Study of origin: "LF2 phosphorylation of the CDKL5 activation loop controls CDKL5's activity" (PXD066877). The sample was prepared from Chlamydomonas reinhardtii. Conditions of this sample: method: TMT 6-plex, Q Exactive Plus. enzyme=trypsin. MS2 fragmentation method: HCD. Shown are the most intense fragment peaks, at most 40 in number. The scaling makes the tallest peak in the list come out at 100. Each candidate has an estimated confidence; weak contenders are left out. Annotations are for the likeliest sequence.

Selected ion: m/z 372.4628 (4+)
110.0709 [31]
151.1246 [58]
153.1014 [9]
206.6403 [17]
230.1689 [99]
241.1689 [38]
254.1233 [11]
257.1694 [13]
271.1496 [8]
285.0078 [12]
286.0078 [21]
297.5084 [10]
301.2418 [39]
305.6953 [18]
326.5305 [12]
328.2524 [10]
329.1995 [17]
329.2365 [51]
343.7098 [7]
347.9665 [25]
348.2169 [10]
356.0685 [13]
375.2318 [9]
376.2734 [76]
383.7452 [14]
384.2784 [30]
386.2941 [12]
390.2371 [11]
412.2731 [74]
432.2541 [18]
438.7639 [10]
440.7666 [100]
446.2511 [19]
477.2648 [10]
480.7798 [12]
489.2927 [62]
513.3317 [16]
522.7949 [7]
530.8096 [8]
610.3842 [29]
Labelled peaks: y1 +K[TMT6plex] = 376.27, y2 +H = 513.33, y2 2+ = 257.17, y3 +P = 610.38, y3 2+ = 305.70, y4 2+ +R = 383.75, y5 2+ +N = 440.77, y6 2+ +P = 489.29, y6 3+ = 326.53, b1 +[TMT6plex]-V = 329.24, y4-NH3 2+ = 375.23, y5-NH3 2+ = 432.25, y6-NH3 2+ = 480.78, y7-H3PO4 2+ = 530.81, b2-H3PO4 = 412.27, b5-H3PO4 2+ = 390.24, b6-H3PO4 2+ = 438.76, a1 = 301.24, parent-H3PO4 4+ = 347.97, internal NR = 271.15, immonium H = 110.07, intact tag = 230.17, parent-H3PO4 4+ isotope = 348.22
Call: [TMT6plex]-VT[Phospho]PNRPHK[TMT6plex]
Reliability: high
Modified residues: a TMT 6/10/11-plex tag on the N-terminus, phosphorylation on T2 and a TMT 6/10/11-plex tag on K8; Formula: C57[13C]8H110N17[15N]2O18P; Error: -0.1 ppm; Intensity explained: 71%; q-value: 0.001; Source protein: Fibrocystin-L (CHLRE_07g340450v5, A0A2K3DKH4); Protein positions: 4704-4711; Precursor neutral mass: 1485.822 Da; Order not fixed by the main ion series: none